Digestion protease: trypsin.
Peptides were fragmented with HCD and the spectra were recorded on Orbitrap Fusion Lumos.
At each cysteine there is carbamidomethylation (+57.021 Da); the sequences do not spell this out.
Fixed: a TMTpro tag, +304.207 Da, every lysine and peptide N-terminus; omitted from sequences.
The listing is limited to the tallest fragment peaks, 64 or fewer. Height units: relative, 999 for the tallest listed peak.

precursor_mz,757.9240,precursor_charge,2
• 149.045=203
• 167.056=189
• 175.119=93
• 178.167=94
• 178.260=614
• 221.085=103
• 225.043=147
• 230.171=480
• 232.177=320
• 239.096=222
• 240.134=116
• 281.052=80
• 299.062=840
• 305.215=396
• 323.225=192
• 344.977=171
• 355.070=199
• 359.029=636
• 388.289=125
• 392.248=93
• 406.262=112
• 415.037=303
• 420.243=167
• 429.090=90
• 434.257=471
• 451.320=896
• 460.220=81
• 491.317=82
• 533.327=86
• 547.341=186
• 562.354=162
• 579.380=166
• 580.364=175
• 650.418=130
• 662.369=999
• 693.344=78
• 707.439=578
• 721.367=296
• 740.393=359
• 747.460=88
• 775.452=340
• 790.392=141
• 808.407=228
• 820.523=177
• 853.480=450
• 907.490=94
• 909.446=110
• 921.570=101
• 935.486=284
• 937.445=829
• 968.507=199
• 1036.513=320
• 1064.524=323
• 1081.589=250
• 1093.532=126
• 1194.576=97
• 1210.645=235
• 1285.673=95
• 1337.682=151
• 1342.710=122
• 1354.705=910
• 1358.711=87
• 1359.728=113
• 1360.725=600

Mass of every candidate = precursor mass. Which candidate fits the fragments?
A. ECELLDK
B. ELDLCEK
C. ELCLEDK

ELDLCEK, labeled B. Ion types: b and y; matched: 5 for A, 12 for B and 6 for C.

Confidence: high
Fragment matches: 662.369 b(3); 451.320 y(1); 434.257 b(1); 853.480 y(4); 305.215 intact tag; 740.393 y(3); 775.452 b(4); 1064.524 b(6); 935.486 b(5); 1081.589 y(6); 968.507 y(5); 547.341 b(2); 580.364 y(2); 562.354 y(2)-18; 406.262 a(1); 907.490 a(5); 747.460 a(4)
Further peaks fit a co-eluting peptide: SVDDSEVGTGVTIGAQK (3+), giving 491.317 b(2); 579.380 y(2); 650.418 y(3); 707.439 y(4); 721.367 b(4); 808.407 b(5); 820.523 y(5); 921.570 y(6); 937.445 b(6); 1036.513 b(7); 1093.532 b(8); 1194.576 b(9)